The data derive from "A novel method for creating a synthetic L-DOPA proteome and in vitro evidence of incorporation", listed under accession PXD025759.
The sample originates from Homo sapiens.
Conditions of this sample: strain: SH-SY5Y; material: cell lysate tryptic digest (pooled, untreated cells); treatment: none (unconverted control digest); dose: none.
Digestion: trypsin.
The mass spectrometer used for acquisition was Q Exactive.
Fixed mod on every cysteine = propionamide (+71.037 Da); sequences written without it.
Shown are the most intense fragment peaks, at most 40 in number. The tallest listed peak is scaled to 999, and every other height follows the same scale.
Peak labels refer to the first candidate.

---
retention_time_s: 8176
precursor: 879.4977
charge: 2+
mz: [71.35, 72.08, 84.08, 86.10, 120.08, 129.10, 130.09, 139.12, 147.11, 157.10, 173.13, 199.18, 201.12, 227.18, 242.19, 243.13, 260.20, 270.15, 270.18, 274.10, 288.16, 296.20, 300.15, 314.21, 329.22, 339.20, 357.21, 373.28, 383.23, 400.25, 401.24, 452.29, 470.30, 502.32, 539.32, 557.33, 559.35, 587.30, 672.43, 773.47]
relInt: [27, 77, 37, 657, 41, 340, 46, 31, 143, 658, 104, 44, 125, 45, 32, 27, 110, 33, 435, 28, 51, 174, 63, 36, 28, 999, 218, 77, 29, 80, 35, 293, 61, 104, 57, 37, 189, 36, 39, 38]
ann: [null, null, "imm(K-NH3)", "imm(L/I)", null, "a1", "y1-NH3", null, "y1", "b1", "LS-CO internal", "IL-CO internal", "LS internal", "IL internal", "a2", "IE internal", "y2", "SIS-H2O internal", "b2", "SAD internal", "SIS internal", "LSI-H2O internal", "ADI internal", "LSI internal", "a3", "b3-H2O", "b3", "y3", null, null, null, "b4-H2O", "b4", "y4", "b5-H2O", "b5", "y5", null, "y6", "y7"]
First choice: [Carbamyl]-ILSISADIETIGEILK
Probability correct: 90%
Chemical formula: C78H136N18O27 | Mass error: -0.8 ppm